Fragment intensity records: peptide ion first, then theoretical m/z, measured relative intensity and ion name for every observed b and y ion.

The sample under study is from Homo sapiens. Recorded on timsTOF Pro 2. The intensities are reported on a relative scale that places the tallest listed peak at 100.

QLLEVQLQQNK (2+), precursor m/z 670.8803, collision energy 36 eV
242.150	62	b2
355.234	78	b3
484.277	66	b4
517.273	100	y4
630.357	44	y5
758.416	38	y6
857.484	56	y7
986.527	80	y8
1099.611	14	y9

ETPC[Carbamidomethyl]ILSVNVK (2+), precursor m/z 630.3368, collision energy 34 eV
231.098	64	b2
360.224	62	y3
459.293	57	y4
488.181	87	b4
546.325	79	y5
601.265	75	b5
659.409	59	y6
772.493	100	y7
932.523	36	y8
1029.576	70	y9

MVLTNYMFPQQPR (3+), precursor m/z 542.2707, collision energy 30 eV
313.174	29	y5 2+
400.230	28	y3
528.289	21	y4
559.291	23	b5
625.342	100	y5
722.354	27	b6
772.410	46	y6
853.395	17	b7
903.451	18	y7

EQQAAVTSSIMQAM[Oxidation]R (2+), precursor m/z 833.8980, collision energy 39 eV
258.108	90	b2
322.154	58	y2
386.167	56	b3
393.191	100	y3
521.250	74	y4
528.241	64	b5
627.310	74	b6
652.291	72	y5
728.357	94	b7
852.407	59	y7
939.439	36	y8
1040.486	72	y9
1139.555	7	y10

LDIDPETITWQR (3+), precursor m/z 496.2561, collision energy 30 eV
457.229	39	b4
489.257	61	y3
554.282	28	b5
573.283	60	y9 2+
590.305	100	y4
683.325	34	b6
703.389	35	y5
784.372	36	b7
804.436	52	y6
933.479	29	y7
1030.532	49	y8
1145.559	51	y9

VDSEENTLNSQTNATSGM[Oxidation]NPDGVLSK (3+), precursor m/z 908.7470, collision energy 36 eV
234.145	40	y2
347.229	54	y3
415.224	37	y8 2+
446.297	30	y4
488.742	27	y9 2+
503.319	31	y5
517.253	32	y10 2+
560.220	22	b5
560.769	36	y11 2+
611.293	38	y12 2+
646.811	23	y13 2+
674.263	43	b6
703.833	49	y14 2+
715.398	100	y7
754.357	35	y15 2+
775.310	27	b7
829.441	23	y8
861.902	25	y17 2+
888.395	26	b8
918.923	48	y18 2+
975.465	33	y19 2+
976.477	33	y9
1002.437	16	b9
1033.498	49	y10
1089.469	23	b10
1120.530	57	y11
1255.569	48	y24 2+
1292.615	21	y13
1318.576	3	b12

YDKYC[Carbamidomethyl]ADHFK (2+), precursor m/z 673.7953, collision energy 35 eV
279.098	65	b2
407.193	70	b3
546.267	65	y4
617.304	45	y5
777.335	100	y6
940.398	59	y7
1183.520	44	y9

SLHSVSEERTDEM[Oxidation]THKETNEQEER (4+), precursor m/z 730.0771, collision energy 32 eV
338.182	100	b3
524.283	87	b5
561.263	89	y4
804.348	84	y6
838.863	45	y13 2+
1034.438	57	y8
1162.533	67	y9
1299.592	57	y10

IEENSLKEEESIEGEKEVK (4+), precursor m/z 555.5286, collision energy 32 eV
243.134	12	b2
372.177	22	b3
375.224	27	y3
466.258	5	y8 2+
486.219	47	b4
503.319	33	y4
573.251	21	b5
632.361	37	y5
689.383	100	y6
703.338	44	y12 2+
767.386	28	y13 2+
794.373	13	b14 2+
818.425	50	y7
867.444	30	y15 2+
922.942	24	b16 2+
931.509	22	y8
988.987	23	y17 2+
1018.542	14	y9
1276.627	12	y11

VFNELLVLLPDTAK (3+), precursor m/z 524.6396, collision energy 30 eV
319.198	72	y3
361.187	80	b3
490.230	71	b4
531.277	55	y5
603.314	35	b5
644.361	100	y6
716.398	59	b6
757.445	89	y7
815.466	47	b7
856.514	81	y8
969.598	46	y9
1211.725	47	y11